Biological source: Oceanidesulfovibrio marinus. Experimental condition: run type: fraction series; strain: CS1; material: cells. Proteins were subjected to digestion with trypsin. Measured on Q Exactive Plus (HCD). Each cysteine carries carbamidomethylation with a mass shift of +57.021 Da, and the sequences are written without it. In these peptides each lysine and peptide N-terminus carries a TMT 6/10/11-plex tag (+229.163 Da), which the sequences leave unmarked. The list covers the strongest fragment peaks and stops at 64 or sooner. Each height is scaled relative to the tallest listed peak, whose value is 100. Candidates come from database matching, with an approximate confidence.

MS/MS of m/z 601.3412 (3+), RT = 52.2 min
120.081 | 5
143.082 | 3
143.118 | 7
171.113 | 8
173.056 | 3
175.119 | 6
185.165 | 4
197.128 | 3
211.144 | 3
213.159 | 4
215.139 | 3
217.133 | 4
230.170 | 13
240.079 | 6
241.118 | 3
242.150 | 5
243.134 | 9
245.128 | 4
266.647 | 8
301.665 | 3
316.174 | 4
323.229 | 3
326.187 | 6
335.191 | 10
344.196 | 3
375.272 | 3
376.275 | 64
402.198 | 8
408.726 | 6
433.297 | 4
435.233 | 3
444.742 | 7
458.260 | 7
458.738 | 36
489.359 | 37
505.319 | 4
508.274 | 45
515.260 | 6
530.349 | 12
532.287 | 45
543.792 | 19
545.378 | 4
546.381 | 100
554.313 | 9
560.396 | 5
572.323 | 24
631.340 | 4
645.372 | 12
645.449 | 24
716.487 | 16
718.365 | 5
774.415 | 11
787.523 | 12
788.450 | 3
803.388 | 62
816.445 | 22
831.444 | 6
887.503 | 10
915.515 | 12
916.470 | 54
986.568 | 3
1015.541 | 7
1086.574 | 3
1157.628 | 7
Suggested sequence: GPSTPFVLELPPYR (0.99)
Molecular formula: C83[13C]4H133N18[15N]O22 | Error: +2.3 ppm | Share of listed intensity explained: 23% | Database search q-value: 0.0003 | Source protein: Ferrous iron transport protein B (feoB, A0ABX6NGD5) | Protein positions: 494-507 | Species: Oceanidesulfovibrio marinus | Observed mass: 1801.002 Da
Fragment assignments:
120.081 | 5 "imm(F)"
143.082 | 3 "?"
143.118 | 7 "?"
171.113 | 8 "?"
173.056 | 3 "?"
175.119 | 6 "y1"
185.165 | 4 "?"
197.128 | 3 "?"
211.144 | 3 "?"
213.159 | 4 "?"
215.139 | 3 "?"
217.133 | 4 "?"
230.170 | 13 "intact tag"
240.079 | 6 "?"
241.118 | 3 "?"
242.150 | 5 "?"
243.134 | 9 "?"
245.128 | 4 "?"
266.647 | 8 "y4(2+)"
301.665 | 3 "?"
316.174 | 4 "?"
323.229 | 3 "?"
326.187 | 6 "?"
335.191 | 10 "?"
344.196 | 3 "int PFV"
375.272 | 3 "?"
376.275 | 64 "?"
402.198 | 8 "?"
408.726 | 6 "?"
433.297 | 4 "?"
435.233 | 3 "y3"
444.742 | 7 "?"
458.260 | 7 "?"
458.738 | 36 "?"
489.359 | 37 "?"
505.319 | 4 "?"
508.274 | 45 "?"
515.260 | 6 "y4-NH3"
530.349 | 12 "?"
532.287 | 45 "y4"
543.792 | 19 "?"
545.378 | 4 "?"
546.381 | 100 "?"
554.313 | 9 "b4-H2O"
560.396 | 5 "?"
572.323 | 24 "b4"
631.340 | 4 "?"
645.372 | 12 "y5"
645.449 | 24 "?"
716.487 | 16 "?"
718.365 | 5 "?"
774.415 | 11 "y6"
787.523 | 12 "?"
788.450 | 3 "a6"
803.388 | 62 "?"
816.445 | 22 "b6"
831.444 | 6 "?"
887.503 | 10 "y7"
915.515 | 12 "b7"
916.470 | 54 "?"
986.568 | 3 "y8"
1015.541 | 7 "?"
1086.574 | 3 "?"
1157.628 | 7 "?"
Probably co-isolated: WSGAGDIVAAVGLK, 3+, precursor 601.36. Ions: y1 376.275, y2 489.359, y3 546.381, b4 631.340, y4 645.449, y5 716.487, y6 787.523, b6 803.388, b7 916.470, b8 1015.541, b9 1086.574